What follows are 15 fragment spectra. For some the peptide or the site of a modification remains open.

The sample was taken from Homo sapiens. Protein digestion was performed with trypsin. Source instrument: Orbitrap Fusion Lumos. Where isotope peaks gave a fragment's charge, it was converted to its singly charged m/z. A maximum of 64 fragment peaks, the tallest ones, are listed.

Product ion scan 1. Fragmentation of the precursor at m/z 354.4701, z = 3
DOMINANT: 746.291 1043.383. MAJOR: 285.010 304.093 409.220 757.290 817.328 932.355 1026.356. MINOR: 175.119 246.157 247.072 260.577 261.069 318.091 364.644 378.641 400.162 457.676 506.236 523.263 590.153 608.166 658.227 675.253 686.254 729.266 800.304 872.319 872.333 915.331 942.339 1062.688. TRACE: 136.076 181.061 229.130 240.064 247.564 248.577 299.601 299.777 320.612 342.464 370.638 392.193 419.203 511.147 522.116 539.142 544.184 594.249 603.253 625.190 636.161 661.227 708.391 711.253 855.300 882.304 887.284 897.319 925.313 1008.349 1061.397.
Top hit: unknown
Observed mass: 1060.388 Da

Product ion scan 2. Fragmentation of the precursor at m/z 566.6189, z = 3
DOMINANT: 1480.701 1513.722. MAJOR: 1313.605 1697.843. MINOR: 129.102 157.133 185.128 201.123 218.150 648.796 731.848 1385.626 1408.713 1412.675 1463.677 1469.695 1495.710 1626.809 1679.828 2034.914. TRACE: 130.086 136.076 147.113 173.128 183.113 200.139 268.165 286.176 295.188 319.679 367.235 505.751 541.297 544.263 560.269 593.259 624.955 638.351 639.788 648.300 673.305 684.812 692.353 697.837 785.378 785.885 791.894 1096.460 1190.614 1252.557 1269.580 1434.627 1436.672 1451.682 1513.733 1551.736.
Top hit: ALTVPELTQQVFDAK and a calcium ion in place of two protons (+37.947 Da), position not fixed by the fragments
Posterior probability: 90%
Could also be: n/a
Species: Homo sapiens | Observed mass: 1696.835 Da
Fragment annotation:
y1-H2O	129.102
y1-NH3	130.086
y1	147.113
a2	157.133
b2	185.128
y2-H2O	200.139
y2-NH3	201.123
y2	218.150
b3-H2O	268.165
b3	286.176
b4-H2O	367.235
y9++	544.263
y11-H2O++	648.300
y11-NH3++	648.796
y12-H2O++	697.837
y11	1313.605
y12	1412.675
b13-NH3	1463.677
b13	1480.701
y13-H2O	1495.710
y13	1513.722
b14	1551.736
y14	1626.809
parent	1697.843

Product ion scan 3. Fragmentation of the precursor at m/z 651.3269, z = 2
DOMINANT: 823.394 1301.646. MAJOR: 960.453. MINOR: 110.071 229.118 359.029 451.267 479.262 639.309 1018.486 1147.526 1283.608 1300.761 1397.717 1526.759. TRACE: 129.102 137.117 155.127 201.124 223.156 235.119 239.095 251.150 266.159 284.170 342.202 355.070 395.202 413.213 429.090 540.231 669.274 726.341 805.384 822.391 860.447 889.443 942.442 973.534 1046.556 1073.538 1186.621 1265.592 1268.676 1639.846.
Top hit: DLLHPSPEEEK(+8)
Posterior probability: 99%
Could also be: n/a
Precursor error: +0.2 ppm | Cleavages seen: 9 of 10 | Species: Homo sapiens | Observed mass: 1300.639 Da | Order taken from the database: P7-E8
Fragment annotation:
Imm-H	110.071
y1-H2O	137.117
y1	155.127
a2	201.124
internal LH-CO	223.156
b2	229.118
internal HP	235.119
internal LH	251.150
y2-H2O	266.159
y2	284.170
b3	342.202
y3-H2O	395.202
y3	413.213
a4	451.267
b4	479.262
internal PSPEE	540.231
y5	639.309
internal PSPEEE	669.274
y6	726.341
y7-H2O	805.384
y7	823.394
b8	889.443
y8-H2O	942.442
y8	960.453
b9	1018.486
y9	1073.538
b10	1147.526
y10	1186.621
parent	1301.646

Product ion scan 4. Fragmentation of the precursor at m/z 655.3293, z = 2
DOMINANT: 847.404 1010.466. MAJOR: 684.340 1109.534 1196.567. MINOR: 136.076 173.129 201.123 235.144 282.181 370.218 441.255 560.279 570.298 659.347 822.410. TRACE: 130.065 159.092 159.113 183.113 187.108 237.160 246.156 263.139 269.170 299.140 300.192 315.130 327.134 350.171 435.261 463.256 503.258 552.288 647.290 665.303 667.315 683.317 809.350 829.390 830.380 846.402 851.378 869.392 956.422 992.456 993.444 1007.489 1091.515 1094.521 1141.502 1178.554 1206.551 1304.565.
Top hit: ISVYYNEATGGK(+8)
Posterior probability: 99%
Could also be: n/a
Precursor error: -0.1 ppm | Cleavages seen: 9 of 11 | Species: Homo sapiens | Observed mass: 1308.644 Da | Order taken from the database: G10-K12
Fragment annotation:
Imm-Y	136.076
internal SV-CO	159.113
a2	173.129
b2-H2O	183.113
internal SV	187.108
b2	201.123
internal VY-CO	235.144
internal VY	263.139
y3	269.170
b3-H2O	282.181
internal YY-CO	299.140
b3	300.192
internal NEA	315.130
internal YY	327.134
internal SVY	350.171
y4	370.218
a4	435.261
y5	441.255
b4	463.256
y6-H2O	552.288
y6	570.298
y7-NH3	667.315
y7	684.340
y8-H2O	829.390
y8-NH3	830.380
y8	847.404
y9-H2O	992.456
y9-NH3	993.444
y9	1010.466
y10	1109.534
y11-H2O	1178.554
y11	1196.567

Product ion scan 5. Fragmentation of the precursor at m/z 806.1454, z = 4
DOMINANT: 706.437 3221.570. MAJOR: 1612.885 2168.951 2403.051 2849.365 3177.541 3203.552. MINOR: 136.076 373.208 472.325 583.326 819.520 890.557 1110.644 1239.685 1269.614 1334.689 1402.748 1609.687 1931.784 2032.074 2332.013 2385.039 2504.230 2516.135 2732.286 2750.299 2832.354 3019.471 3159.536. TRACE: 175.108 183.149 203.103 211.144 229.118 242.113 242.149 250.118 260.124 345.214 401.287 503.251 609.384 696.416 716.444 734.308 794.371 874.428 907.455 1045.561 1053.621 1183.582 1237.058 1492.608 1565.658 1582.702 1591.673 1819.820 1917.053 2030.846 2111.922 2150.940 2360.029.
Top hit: TTGIVMDSGDGVTHTVPIYEGYALPHAILR with a calcium ion in place of two protons (+37.947 Da) (unlocalised)
Posterior probability: 90%
Could also be: n/a
Observed mass: 3220.552 Da
Fragment annotation:
Imm-Y	136.076
a2	175.108
internal PI-CO	183.149
b2	203.103
internal PI	211.144
b3-H2O	242.113
b3	260.124
a4	345.214
b4	373.208
y3	401.287
y4	472.325
internal PIYE	503.251
y5	609.384
y6	706.437
y7	819.520
y8	890.557
y9	1053.621
y10	1110.644
y11	1239.685
y12	1402.748
b15-H2O	1492.608
b16-H2O	1591.673
b16	1609.687
y14	1612.885
b18	1819.820
b20	2111.922
b21-H2O	2150.940
b21	2168.951
b22	2332.013
b23-H2O	2385.039
b23	2403.051
y23	2504.230
b24	2516.135
y26-NH3	2832.354
y26	2849.365
y28	3019.471
parent	3221.570

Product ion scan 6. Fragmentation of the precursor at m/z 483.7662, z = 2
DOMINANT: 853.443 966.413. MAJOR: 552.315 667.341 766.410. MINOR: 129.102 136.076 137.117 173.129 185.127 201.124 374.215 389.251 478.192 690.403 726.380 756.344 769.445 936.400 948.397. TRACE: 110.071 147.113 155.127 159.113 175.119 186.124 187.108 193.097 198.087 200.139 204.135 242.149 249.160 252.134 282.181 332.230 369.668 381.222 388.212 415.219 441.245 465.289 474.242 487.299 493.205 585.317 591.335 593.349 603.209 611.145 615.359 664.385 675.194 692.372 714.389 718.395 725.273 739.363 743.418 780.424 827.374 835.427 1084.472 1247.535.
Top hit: LSVDYGK(cam)K
Posterior probability: 40%
Could also be: LSVDYGKK(cam), 35%
Same sequence; the site is what is uncertain.
Observed mass: 965.518 Da
Fragment annotation (top candidate):
y1-H2O	129.102
Imm-Y	136.076
y1	147.113
internal SV-CO	159.113
a2	173.129
internal SV	187.108
b2	201.124
b3-H2O	282.181
y2	332.230
y3	389.251
b4	415.219
y4	552.315
y5	667.341
y6	766.410
y7-H2O	835.427
y7	853.443

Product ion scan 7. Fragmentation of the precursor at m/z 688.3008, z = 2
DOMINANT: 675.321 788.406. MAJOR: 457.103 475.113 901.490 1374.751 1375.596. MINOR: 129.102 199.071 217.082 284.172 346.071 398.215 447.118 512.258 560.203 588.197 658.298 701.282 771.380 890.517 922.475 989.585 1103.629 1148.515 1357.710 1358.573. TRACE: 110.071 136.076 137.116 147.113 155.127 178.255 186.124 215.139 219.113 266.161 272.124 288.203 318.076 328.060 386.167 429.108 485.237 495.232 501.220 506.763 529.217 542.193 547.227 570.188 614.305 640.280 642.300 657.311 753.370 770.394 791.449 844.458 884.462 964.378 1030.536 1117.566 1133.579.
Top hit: C(pyrocam)DSEILYNNHK
Posterior probability: 75%
Could also be: n/a
Observed mass: 1374.587 Da
Fragment annotation:
Imm-H	110.071
y1-H2O	129.102
Imm-Y	136.076
y1	147.113
internal SE-H2O	199.071
internal SE	217.082
y2-H2O	266.161
y2	284.172
a3	318.076
b3-H2O	328.060
b3	346.071
y3	398.215
a4	447.118
b4-H2O	457.103
b4	475.113
y4-NH3	495.232
y8-H2O++	506.763
y4	512.258
internal YNNH	529.217
a5	560.203
b5-H2O	570.188
b5	588.197
y5-NH3	658.298
y5	675.321
b6	701.282
y6-NH3	771.380
y6	788.406
y7-NH3	884.462
y7	901.490
y8	1030.536
y9	1117.566
parent	1375.596

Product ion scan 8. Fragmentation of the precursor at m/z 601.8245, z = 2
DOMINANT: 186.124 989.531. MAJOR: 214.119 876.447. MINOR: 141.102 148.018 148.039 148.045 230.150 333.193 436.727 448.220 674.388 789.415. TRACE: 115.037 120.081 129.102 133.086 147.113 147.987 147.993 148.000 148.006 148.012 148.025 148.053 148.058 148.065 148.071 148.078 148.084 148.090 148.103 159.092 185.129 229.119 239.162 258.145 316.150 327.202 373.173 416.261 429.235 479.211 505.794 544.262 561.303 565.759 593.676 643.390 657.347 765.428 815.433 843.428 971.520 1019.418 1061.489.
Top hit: (cam)-GVISDILDWK
Posterior probability: 65%
Could also be: n/a
Observed mass: 1201.634 Da
Fragment annotation:
y1-H2O	129.102
y1	147.113
Imm-W	159.092
a2	186.124
b2	214.119
internal DI	229.119
internal ISD	316.150
b3	327.202
y2	333.193
internal ISDI	429.235
y3	448.220
y4	561.303
y5	674.388
y6	789.415
y7	876.447
y8-H2O	971.520
y8	989.531

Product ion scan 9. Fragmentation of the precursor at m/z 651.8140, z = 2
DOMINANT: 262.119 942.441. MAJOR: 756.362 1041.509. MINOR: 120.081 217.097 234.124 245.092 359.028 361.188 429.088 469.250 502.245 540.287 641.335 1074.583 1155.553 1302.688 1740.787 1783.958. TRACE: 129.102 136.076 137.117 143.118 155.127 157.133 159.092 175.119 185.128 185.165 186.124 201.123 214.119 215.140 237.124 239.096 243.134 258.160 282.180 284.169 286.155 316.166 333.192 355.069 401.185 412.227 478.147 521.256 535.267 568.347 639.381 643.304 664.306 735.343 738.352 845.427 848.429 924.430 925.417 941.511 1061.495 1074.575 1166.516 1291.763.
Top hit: FNVWDTAGQEK(+8)
Posterior probability: 99%
Could also be: n/a
Precursor error: +0.2 ppm | Cleavages seen: 10 of 10 | Species: Homo sapiens | Observed mass: 1301.613 Da | Order taken from the database: none
Fragment annotation:
Imm-F	120.081
y1-H2O	137.117
y1	155.127
Imm-W	159.092
internal NV-CO	186.124
internal NV	214.119
a2	234.124
b2-NH3	245.092
internal VW-CO	258.160
b2	262.119
y2	284.169
internal VW	286.155
a3	333.192
b3	361.188
internal VWD	401.185
y3	412.227
y4	469.250
y9++	521.256
y5	540.287
y6	641.335
parent-NH3++	643.304
y7-H2O	738.352
y7	756.362
y8-H2O	924.430
y8-NH3	925.417
y8	942.441
y9	1041.509
y10	1155.553

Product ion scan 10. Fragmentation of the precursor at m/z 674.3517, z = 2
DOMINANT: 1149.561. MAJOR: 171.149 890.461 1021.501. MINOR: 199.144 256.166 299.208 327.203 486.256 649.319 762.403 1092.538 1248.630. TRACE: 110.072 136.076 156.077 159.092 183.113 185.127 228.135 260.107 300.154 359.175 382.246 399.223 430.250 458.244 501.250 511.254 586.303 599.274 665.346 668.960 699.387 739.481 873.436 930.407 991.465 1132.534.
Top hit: VVGAMQLYSVDR(+10)
Posterior probability: 99%
Could also be: n/a
Precursor error: -0.3 ppm | Cleavages seen: 11 of 11 | Observed mass: 1346.689 Da | Order taken from the database: none
Fragment annotation:
Imm-Y	136.076
a2	171.149
y1	185.127
b2	199.144
internal VGA	228.135
b3	256.166
internal MQ	260.107
a4	299.208
y2	300.154
b4	327.203
internal VGAM	359.175
y3	399.223
a5	430.250
b5	458.244
y4	486.256
y8++	511.254
b6	586.303
y5	649.319
parent-H2O++	665.346
b7	699.387
y6	762.403
y7-NH3	873.436
y7	890.461
y8	1021.501
y9	1092.538
y10-NH3	1132.534
y10	1149.561
y11	1248.630

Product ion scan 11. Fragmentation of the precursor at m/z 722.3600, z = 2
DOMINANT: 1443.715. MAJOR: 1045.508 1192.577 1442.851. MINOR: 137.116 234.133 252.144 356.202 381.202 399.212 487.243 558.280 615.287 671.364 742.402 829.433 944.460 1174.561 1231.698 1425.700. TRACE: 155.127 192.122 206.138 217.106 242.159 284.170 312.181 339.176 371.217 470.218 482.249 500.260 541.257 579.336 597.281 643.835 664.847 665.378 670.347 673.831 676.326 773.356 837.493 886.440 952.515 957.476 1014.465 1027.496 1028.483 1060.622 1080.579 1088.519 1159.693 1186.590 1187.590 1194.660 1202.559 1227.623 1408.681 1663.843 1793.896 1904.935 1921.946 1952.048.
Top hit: DK(+8)FTDSAIAMNSK(+8)
Posterior probability: 99%
Could also be: n/a
Precursor error: +0.6 ppm | Cleavages seen: 12 of 12 | Species: Homo sapiens | Observed mass: 1442.705 Da | Order taken from the database: none
Fragment annotation:
y1-H2O	137.116
y1	155.127
b2-H2O	234.133
y2	242.159
b2	252.144
y3-NH3	339.176
y3	356.202
a3	371.217
b3-H2O	381.202
b3	399.212
y4-NH3	470.218
b4-H2O	482.249
y4	487.243
b4	500.260
y5-NH3	541.257
y5	558.280
b5-H2O	597.281
b5	615.287
y12++	664.847
y6	671.364
y7	742.402
b7	773.356
y8	829.433
b8	886.440
y9	944.460
b9	957.476
y10-H2O	1027.496
y10-NH3	1028.483
y10	1045.508
b10	1088.519
y11-H2O	1174.561
y11	1192.577
b11	1202.559
parent	1443.715

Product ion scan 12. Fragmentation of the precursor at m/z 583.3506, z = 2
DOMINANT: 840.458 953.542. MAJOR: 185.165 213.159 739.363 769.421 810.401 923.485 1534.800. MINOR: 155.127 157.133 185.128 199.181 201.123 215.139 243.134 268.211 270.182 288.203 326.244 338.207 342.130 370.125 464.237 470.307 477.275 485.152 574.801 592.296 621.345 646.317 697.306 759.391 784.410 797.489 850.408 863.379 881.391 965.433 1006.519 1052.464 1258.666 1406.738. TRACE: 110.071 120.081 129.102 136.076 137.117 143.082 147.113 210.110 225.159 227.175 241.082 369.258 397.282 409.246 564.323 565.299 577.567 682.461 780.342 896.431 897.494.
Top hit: VLIAN(-nh3)NGIAAVK
Posterior probability: 20%
Could also be: VLIANN(-nh3)GIAAVK, 20%
Same sequence; the site is what is uncertain.
Observed mass: 1164.687 Da
Fragment annotation (top candidate):
y1-H2O	129.102
y1	147.113
a2	185.165
b2	213.159
b3	326.244
b4	397.282
y10++	477.275
y8	769.421
y9	840.458
y10	953.542

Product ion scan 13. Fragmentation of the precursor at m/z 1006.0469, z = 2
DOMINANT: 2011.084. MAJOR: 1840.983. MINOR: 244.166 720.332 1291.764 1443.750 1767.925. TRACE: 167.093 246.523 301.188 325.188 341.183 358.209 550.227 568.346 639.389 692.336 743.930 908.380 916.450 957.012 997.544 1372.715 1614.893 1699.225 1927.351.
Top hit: VAPEEH(cam)PVLLTEAPLNPK
Posterior probability: 30%
Could also be: VAPEE(cam)HPVLLTEAPLNPK, 5%
Same sequence; the site is what is uncertain.
Observed mass: 2010.079 Da
Fragment annotation (top candidate):
y2	244.166
internal PLN	325.188
y3-NH3	341.183
y3	358.209
internal PEEH(cam)	550.227
y5	568.346
y6	639.389
a6	692.336
b6	720.332
b8	916.450
parent-NH3++	997.544
y12	1291.764
b12	1372.715
b13	1443.750
y14	1614.893
b16	1767.925
y16	1840.983
parent	2011.084

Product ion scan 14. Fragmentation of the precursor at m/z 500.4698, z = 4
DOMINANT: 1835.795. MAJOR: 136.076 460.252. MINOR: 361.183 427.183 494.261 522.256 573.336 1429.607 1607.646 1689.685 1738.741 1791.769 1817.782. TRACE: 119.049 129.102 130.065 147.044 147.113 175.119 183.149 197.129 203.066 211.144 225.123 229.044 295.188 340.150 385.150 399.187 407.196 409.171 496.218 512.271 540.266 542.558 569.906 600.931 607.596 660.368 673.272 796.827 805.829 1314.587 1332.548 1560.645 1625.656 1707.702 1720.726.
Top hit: YPIEHGIITNWDDMEK + a calcium ion in place of two protons (+37.947 Da) (site open)
Posterior probability: 40%
Could also be: n/a
Observed mass: 1997.850 Da
Fragment annotation:
y1-H2O	129.102
Imm-Y	136.076
y1	147.113
internal PI-CO	183.149
internal PI	211.144
y3	407.196
parent-NH3++++	496.218
y13+++	542.558
y13-H2O	1607.646
y13	1625.656
y14-H2O	1720.726
y14	1738.741
y15-H2O	1817.782
y15	1835.795

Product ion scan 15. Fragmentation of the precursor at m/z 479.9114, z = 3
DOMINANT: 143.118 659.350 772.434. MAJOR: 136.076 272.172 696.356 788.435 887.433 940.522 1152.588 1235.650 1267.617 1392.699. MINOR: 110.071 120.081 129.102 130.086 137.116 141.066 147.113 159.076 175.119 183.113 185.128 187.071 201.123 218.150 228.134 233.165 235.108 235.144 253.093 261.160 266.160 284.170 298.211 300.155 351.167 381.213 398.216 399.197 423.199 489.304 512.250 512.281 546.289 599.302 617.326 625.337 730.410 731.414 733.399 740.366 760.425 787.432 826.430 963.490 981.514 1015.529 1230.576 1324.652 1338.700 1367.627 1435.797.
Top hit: LDH(cam)KFDLMYAK
Posterior probability: 45%
Could also be: (cam)-LDHKFDLMYAK, 25%; LD(cam)HKFDLMYAK, 5%
Same sequence; the site is what is uncertain.
Observed mass: 1436.712 Da
Fragment annotation (top candidate):
Imm-H	110.071
Imm-F	120.081
y1-H2O	129.102
y1-NH3	130.086
Imm-Y	136.076
y1	147.113
a2	201.123
y2	218.150
y3	381.213
b3	423.199
y4	512.250
y5	625.337
y6	740.366
y7	887.433
y8	1015.529